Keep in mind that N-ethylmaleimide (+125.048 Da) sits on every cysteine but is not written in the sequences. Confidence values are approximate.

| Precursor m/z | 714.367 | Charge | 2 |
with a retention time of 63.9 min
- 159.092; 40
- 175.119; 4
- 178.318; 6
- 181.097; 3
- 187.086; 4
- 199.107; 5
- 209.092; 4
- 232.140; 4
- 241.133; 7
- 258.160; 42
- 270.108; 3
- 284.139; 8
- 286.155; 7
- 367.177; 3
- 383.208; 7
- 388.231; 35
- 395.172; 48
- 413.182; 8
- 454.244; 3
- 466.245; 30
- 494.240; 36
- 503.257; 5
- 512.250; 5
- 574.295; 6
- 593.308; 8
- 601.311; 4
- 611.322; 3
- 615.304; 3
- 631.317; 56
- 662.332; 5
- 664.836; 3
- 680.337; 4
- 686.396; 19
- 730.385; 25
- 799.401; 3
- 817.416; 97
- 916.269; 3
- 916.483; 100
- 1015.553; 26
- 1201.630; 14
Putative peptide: EPWVVSVGADGVGR - firm, 99%
Chemical formula: C63H98N18O20; Theoretical neutral mass: 1426.7205 Da; Intensity explained: 86%; Bond coverage: 11 of 13; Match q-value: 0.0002; Neutral mass: 1426.719 Da
Assignments: 159.092 = Imm-W, 175.119 = y(1), 199.107 = a(2), 209.092 = b(2)-H2O, 232.140 = y(2), 258.160 = internal WV-CO, 284.139 = internal PW, 286.155 = internal WV, 383.208 = internal PWV, 388.231 = y(4), 395.172 = b(3)-H2O, 413.182 = b(3), 494.240 = b(4)-H2O, 503.257 = y(5), 512.250 = b(4), 574.295 = y(6), 593.308 = b(5)-H2O, 611.322 = b(5), 631.317 = y(7), 680.337 = b(6)-H2O, 730.385 = y(8), 799.401 = y(9)-H2O, 817.416 = y(9), 916.483 = y(10), 1015.553 = y(11), 1201.630 = y(12)

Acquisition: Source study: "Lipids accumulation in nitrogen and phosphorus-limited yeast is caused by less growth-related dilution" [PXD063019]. Species listed for the study: Yarrowia lipolytica and Rhodotorula toruloides. Recorded for this sample: strain: IFO0880; material: cells; method: label-free data-dependent acquisition, Orbitrap Fusion Lumos. The protein sample was treated with trypsin for digestion. Ions fragmented via HCD.